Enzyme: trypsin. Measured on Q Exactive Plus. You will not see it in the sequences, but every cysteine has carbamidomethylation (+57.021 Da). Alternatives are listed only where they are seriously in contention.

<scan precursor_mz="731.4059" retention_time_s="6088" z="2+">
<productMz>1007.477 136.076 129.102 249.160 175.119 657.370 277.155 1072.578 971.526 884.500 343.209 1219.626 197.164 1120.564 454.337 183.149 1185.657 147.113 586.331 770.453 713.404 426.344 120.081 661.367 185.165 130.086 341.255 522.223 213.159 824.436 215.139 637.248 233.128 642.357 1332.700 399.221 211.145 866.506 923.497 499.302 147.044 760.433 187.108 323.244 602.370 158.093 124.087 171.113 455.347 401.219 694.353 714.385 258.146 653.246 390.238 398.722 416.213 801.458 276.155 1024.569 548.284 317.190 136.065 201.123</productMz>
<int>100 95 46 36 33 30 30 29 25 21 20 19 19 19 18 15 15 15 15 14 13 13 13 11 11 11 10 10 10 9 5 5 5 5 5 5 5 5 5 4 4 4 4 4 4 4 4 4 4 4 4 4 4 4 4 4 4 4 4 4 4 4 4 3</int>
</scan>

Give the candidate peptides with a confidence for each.
IYLTSNLASGVPAR, 0.99

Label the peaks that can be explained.
immonium Y: 136.076
y1-NH3: 158.093
y1: 175.119
internal LT: 215.139
a2: 249.160
b2: 277.155
y3: 343.209
b3: 390.238
internal LTSN: 416.213
y5: 499.302
y6: 586.331
y7: 657.370
y8: 770.453
y9: 884.500
y10: 971.526
y11: 1072.578
y12: 1185.657

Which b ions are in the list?
b2 and b3.